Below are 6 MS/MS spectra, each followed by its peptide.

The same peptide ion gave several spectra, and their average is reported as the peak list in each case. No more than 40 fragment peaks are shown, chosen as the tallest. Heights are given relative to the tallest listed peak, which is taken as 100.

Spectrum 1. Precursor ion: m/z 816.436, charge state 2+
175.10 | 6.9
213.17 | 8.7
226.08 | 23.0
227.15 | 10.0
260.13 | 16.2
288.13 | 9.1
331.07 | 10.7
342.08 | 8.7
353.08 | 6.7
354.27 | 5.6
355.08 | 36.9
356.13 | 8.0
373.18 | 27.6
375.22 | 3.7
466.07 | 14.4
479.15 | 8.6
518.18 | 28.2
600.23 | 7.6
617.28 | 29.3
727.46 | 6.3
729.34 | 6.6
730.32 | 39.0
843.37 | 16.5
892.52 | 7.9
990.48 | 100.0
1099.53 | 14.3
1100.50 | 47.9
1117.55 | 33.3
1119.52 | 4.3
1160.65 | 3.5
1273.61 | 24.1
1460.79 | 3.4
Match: ATGEGVQPQEYVLIK, high
Explained intensity: 52%
Peaks accounted for:
175.10 | 6.9 [?]
213.17 | 8.7 [?]
226.08 | 23.0 [?]
227.15 | 10.0 [?]
260.13 | 16.2 [y_2]
288.13 | 9.1 [?]
331.07 | 10.7 [a_4]
342.08 | 8.7 [b_4-NH3]
353.08 | 6.7 [?]
354.27 | 5.6 [?]
355.08 | 36.9 [y_3-H2O]
356.13 | 8.0 [?]
373.18 | 27.6 [y_3]
375.22 | 3.7 [?]
466.07 | 14.4 [?]
479.15 | 8.6 [?]
518.18 | 28.2 [?]
600.23 | 7.6 [?]
617.28 | 29.3 [y_5-H2O]
727.46 | 6.3 [?]
729.34 | 6.6 [?]
730.32 | 39.0 [y_13^2]
843.37 | 16.5 [?]
892.52 | 7.9 [y_7]
990.48 | 100.0 [?]
1099.53 | 14.3 [y_9-H2O]
1100.50 | 47.9 [y_9-NH3]
1117.55 | 33.3 [y_9]
1119.52 | 4.3 [?]
1160.65 | 3.5 [b_11]
1273.61 | 24.1 [y_11]
1460.79 | 3.4 [?]

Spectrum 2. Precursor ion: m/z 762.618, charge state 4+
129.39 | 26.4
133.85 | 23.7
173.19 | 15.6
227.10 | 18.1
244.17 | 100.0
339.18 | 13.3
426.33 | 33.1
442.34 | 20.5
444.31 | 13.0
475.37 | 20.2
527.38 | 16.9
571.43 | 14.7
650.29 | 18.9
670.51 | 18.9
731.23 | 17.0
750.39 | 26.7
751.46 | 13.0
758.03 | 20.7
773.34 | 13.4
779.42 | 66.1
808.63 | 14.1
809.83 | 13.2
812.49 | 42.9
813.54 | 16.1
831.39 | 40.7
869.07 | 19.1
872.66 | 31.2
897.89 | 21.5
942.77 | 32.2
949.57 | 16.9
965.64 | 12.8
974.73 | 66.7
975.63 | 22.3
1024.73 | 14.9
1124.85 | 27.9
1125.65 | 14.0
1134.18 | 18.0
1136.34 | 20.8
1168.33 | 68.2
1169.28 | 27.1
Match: DQLSLGVSGGSVGM(ox)GASHEAEIHGIDVSGHK, fairly high
Explained intensity: 69%
Peaks accounted for:
129.39 | 26.4 [?]
133.85 | 23.7 [?]
173.19 | 15.6 [?]
227.10 | 18.1 [b_2-NH3]
244.17 | 100.0 [b_2]
339.18 | 13.3 [b_3-H2O]
426.33 | 33.1 [b_4-H2O]
442.34 | 20.5 [?]
444.31 | 13.0 [b_4]
475.37 | 20.2 [y_9^2]
527.38 | 16.9 [y_5]
571.43 | 14.7 [?]
650.29 | 18.9 [y_19^3]
670.51 | 18.9 [?]
731.23 | 17.0 [y_22^3]
750.39 | 26.7 [y_23^3]
751.46 | 13.0 [?]
758.03 | 20.7 [?]
773.34 | 13.4 [?]
779.42 | 66.1 [y_24^3]
808.63 | 14.1 [y_15^2]
809.83 | 13.2 [?]
812.49 | 42.9 [y_8]
813.54 | 16.1 [y_8 isotope]
831.39 | 40.7 [y_26^3]
869.07 | 19.1 [y_27^3]
872.66 | 31.2 [y_17^2]
897.89 | 21.5 [y_28^3]
942.77 | 32.2 [?]
949.57 | 16.9 [y_9]
965.64 | 12.8 [y_19-H2O^2]
974.73 | 66.7 [y_19^2]
975.63 | 22.3 [?]
1024.73 | 14.9 [?]
1124.85 | 27.9 [y_23^2]
1125.65 | 14.0 [?]
1134.18 | 18.0 [?]
1136.34 | 20.8 [?]
1168.33 | 68.2 [y_24^2]
1169.28 | 27.1 [?]

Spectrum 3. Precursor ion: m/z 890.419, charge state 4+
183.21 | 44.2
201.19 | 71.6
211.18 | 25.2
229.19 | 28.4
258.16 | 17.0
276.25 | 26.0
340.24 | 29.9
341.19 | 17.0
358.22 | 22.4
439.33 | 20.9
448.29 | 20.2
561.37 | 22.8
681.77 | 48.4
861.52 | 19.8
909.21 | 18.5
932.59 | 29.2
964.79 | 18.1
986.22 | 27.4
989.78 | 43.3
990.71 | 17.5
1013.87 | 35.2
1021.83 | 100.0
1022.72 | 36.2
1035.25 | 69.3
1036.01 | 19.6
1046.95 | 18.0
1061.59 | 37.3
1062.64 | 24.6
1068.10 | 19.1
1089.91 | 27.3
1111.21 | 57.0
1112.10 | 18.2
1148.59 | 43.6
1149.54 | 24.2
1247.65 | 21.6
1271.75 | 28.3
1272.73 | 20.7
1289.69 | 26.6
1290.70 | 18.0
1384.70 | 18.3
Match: EVEVFSLREEAVEPQDM(ox)VAHVSEANGELGDEK, high
Explained intensity: 74%
Peaks accounted for:
183.21 | 44.2 [?]
201.19 | 71.6 [a_2]
211.18 | 25.2 [b_2-H2O]
229.19 | 28.4 [b_2]
258.16 | 17.0 [y_2-H2O]
276.25 | 26.0 [y_2]
340.24 | 29.9 [b_3-H2O]
341.19 | 17.0 [?]
358.22 | 22.4 [b_3]
439.33 | 20.9 [b_4-H2O]
448.29 | 20.2 [y_4]
561.37 | 22.8 [y_5]
681.77 | 48.4 [y_19^3]
861.52 | 19.8 [y_8]
909.21 | 18.5 [y_17^2]
932.59 | 29.2 [y_9 or a_8]
964.79 | 18.1 [?]
986.22 | 27.4 [y_27^3]
989.78 | 43.3 [?]
990.71 | 17.5 [?]
1013.87 | 35.2 [?]
1021.83 | 100.0 [y_19^2]
1022.72 | 36.2 [?]
1035.25 | 69.3 [y_28^3]
1036.01 | 19.6 [?]
1046.95 | 18.0 [?]
1061.59 | 37.3 [y_10]
1062.64 | 24.6 [y_10 isotope]
1068.10 | 19.1 [y_29^3]
1089.91 | 27.3 [?]
1111.21 | 57.0 [y_30^3]
1112.10 | 18.2 [?]
1148.59 | 43.6 [y_11]
1149.54 | 24.2 [y_11 isotope]
1247.65 | 21.6 [y_12]
1271.75 | 28.3 [b_11-H2O]
1272.73 | 20.7 [?]
1289.69 | 26.6 [b_11]
1290.70 | 18.0 [b_11 isotope]
1384.70 | 18.3 [y_13]

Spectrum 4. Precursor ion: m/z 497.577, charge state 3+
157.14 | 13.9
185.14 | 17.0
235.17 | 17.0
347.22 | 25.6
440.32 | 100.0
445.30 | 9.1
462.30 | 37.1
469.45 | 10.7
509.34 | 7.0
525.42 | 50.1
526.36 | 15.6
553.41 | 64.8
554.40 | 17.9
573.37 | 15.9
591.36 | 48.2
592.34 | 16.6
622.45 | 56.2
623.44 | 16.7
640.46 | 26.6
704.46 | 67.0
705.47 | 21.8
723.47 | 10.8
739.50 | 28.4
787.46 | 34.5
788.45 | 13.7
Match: DRPAISM(ox)LEDAEK, high
Explained intensity: 84%
Peaks accounted for:
157.14 | 13.9 [?]
185.14 | 17.0 [b_3^2]
235.17 | 17.0 [?]
347.22 | 25.6 [y_3]
440.32 | 100.0 [b_4]
445.30 | 9.1 [y_4-NH3]
462.30 | 37.1 [y_4]
469.45 | 10.7 [?]
509.34 | 7.0 [?]
525.42 | 50.1 [a_5]
526.36 | 15.6 [?]
553.41 | 64.8 [b_5]
554.40 | 17.9 [b_5 isotope]
573.37 | 15.9 [?]
591.36 | 48.2 [y_5]
592.34 | 16.6 [y_5 isotope]
622.45 | 56.2 [b_6-H2O]
623.44 | 16.7 [b_6-H2O isotope]
640.46 | 26.6 [b_6]
704.46 | 67.0 [y_6]
705.47 | 21.8 [y_6 isotope]
723.47 | 10.8 [?]
739.50 | 28.4 [?]
787.46 | 34.5 [b_7]
788.45 | 13.7 [b_7 isotope]

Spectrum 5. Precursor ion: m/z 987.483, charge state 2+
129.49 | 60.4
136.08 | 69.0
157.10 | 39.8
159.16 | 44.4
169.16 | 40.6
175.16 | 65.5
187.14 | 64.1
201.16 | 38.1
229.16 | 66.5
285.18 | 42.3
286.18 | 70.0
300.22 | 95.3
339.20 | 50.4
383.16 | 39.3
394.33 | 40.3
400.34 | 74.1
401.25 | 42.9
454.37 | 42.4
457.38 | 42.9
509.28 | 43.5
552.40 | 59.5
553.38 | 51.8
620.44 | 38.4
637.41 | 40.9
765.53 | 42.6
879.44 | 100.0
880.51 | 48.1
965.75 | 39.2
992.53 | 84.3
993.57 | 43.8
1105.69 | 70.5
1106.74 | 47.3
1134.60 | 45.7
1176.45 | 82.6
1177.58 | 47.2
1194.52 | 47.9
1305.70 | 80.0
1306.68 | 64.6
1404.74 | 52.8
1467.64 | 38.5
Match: EGVVNAVEALLNQQDC(cam)SK, high
Explained intensity: 53%
Peaks accounted for:
129.49 | 60.4 [?]
136.08 | 69.0 [?]
157.10 | 39.8 [?]
159.16 | 44.4 [a_2]
169.16 | 40.6 [b_2-H2O]
175.16 | 65.5 [?]
187.14 | 64.1 [b_2]
201.16 | 38.1 [?]
229.16 | 66.5 [?]
285.18 | 42.3 [?]
286.18 | 70.0 [b_3]
300.22 | 95.3 [?]
339.20 | 50.4 [?]
383.16 | 39.3 [?]
394.33 | 40.3 [y_3]
400.34 | 74.1 [?]
401.25 | 42.9 [?]
454.37 | 42.4 [?]
457.38 | 42.9 [?]
509.28 | 43.5 [y_4]
552.40 | 59.5 [b_6-H2O]
553.38 | 51.8 [?]
620.44 | 38.4 [?]
637.41 | 40.9 [y_5]
765.53 | 42.6 [y_6]
879.44 | 100.0 [y_7]
880.51 | 48.1 [y_7 isotope]
965.75 | 39.2 [?]
992.53 | 84.3 [y_8]
993.57 | 43.8 [y_8 isotope]
1105.69 | 70.5 [y_9]
1106.74 | 47.3 [y_9 isotope]
1134.60 | 45.7 [?]
1176.45 | 82.6 [y_10]
1177.58 | 47.2 [y_10 isotope]
1194.52 | 47.9 [?]
1305.70 | 80.0 [y_11]
1306.68 | 64.6 [y_11 isotope]
1404.74 | 52.8 [y_12]
1467.64 | 38.5 [?]

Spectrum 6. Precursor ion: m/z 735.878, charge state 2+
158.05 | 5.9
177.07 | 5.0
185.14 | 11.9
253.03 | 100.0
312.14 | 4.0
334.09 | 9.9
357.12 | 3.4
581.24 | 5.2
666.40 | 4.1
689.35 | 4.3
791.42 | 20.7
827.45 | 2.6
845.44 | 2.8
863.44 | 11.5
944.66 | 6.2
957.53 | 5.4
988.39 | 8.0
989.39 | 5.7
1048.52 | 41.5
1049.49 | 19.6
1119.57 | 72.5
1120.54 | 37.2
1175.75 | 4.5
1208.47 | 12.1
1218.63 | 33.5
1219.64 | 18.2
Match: DHVAWAFGLGLER, fairly high
Explained intensity: 81%
Peaks accounted for:
158.05 | 5.9 [y_1-NH3]
177.07 | 5.0 [?]
185.14 | 11.9 [?]
253.03 | 100.0 [b_2]
312.14 | 4.0 [?]
334.09 | 9.9 [b_3-H2O]
357.12 | 3.4 [?]
581.24 | 5.2 [a_5]
666.40 | 4.1 [?]
689.35 | 4.3 [?]
791.42 | 20.7 [y_7]
827.45 | 2.6 [b_7]
845.44 | 2.8 [y_8-NH3]
863.44 | 11.5 [?]
944.66 | 6.2 [?]
957.53 | 5.4 [?]
988.39 | 8.0 [?]
989.39 | 5.7 [?]
1048.52 | 41.5 [y_9]
1049.49 | 19.6 [y_9 isotope]
1119.57 | 72.5 [y_10]
1120.54 | 37.2 [y_10 isotope]
1175.75 | 4.5 [?]
1208.47 | 12.1 [?]
1218.63 | 33.5 [y_11]
1219.64 | 18.2 [y_11 isotope]

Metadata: Organism: Zea mays. Ions fragmented via HCD. Fragment tolerance: 0.5 m/z.